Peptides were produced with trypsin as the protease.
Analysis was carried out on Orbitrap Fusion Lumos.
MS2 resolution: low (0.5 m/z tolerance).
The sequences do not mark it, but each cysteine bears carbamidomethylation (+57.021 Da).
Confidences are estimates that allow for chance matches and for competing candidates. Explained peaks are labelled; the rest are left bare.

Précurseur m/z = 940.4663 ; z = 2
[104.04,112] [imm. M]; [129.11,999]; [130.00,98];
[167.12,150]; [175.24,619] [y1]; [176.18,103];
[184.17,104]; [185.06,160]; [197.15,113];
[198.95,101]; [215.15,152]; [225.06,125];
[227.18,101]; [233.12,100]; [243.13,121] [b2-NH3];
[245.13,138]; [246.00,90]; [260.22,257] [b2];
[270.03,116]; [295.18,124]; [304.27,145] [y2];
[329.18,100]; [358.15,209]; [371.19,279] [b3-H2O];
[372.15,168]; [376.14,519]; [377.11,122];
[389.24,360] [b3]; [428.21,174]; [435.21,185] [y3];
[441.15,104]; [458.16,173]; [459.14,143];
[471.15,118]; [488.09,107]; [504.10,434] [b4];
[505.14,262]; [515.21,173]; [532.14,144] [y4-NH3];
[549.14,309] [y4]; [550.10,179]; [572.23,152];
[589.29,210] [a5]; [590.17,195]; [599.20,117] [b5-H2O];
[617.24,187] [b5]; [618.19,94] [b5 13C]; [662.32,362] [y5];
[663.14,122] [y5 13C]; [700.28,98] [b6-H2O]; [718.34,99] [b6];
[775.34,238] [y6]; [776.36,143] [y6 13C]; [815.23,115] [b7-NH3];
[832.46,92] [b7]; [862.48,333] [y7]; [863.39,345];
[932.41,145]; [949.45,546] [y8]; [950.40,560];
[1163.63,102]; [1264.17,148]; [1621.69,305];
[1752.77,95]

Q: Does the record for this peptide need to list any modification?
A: No.

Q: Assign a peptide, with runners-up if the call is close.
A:
#1 KMEDLTNVSSLLNMER (prob. 0.99)

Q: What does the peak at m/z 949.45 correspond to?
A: The peak at m/z 949.45 is the ion y8, which here means the last 8 residues (SSLLNMER), charge 1+.

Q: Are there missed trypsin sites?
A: Yes, 1: after K1.

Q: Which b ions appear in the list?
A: b2, b3, b4, b5, b6 and b7.